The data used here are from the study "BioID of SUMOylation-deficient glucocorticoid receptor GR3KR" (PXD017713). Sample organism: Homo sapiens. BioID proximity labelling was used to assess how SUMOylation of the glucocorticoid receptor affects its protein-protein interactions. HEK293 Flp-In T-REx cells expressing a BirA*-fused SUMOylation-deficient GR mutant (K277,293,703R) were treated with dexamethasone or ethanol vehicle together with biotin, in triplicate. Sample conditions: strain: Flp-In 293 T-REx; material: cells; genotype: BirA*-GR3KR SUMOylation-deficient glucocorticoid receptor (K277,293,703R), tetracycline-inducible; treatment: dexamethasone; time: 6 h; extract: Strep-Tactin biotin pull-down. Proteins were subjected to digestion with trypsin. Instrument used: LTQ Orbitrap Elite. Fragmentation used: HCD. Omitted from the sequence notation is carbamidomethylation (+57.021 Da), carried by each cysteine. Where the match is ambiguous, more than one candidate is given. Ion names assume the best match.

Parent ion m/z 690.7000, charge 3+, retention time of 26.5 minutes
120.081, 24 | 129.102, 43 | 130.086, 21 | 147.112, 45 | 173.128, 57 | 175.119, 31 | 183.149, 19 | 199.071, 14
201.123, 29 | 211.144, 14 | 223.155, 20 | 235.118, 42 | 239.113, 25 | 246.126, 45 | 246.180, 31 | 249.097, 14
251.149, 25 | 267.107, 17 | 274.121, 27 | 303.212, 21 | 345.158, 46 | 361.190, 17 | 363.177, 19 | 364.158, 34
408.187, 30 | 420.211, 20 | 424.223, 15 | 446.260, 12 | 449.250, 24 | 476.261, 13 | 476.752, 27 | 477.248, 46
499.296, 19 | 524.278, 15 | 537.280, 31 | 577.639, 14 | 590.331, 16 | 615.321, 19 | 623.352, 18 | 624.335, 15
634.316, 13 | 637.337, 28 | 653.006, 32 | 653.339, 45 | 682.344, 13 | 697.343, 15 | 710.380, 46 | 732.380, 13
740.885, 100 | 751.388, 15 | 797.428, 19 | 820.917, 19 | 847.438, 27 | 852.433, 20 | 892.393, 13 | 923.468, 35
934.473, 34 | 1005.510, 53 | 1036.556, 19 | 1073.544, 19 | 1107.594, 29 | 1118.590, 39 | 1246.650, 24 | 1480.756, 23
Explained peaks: {"175.119": "y1 +R", "524.278": "y4 +TTF", "623.352": "y5 +V", "710.380": "y6 +S", "847.438": "y7 +H", "424.223": "y7^2", "934.473": "y8 +S", "1005.510": "y9 +A", "1118.590": "y10 +I", "1246.650": "y11 +Q", "1480.756": "y13 +PH", "740.885": "y13^2", "797.428": "y14^2 +L", "577.639": "y15^3 +H", "653.006": "y17^3 +PE", "211.144": "b2 +IP", "477.248": "b4 +EH", "590.331": "b5 +L", "476.752": "b8^2 +PHQ", "615.321": "y11-NH3^2", "183.149": "a2", "449.250": "a4", "363.177": "internal-PHQ", "364.158": "internal-PEH", "476.261": "internal-LPHQ", "120.081": "F immonium", "653.339": "y17^3 13C"}
Putative peptide: IPEHLPHQIASHSVTTFR (99%)
PTMs: none | Intensity explained: 46% | Backbone bonds with an ion: 14 of 17 | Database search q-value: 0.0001 | Protein's organism: Homo sapiens
Likely co-fragmented peptide: CLALATHDNPLR, 2+, precursor 690.86. Ions: b2 274.121, b3 345.158, y4 499.296, y6 751.388, y7 852.433, y8 923.468, y9 1036.556, y10 1107.594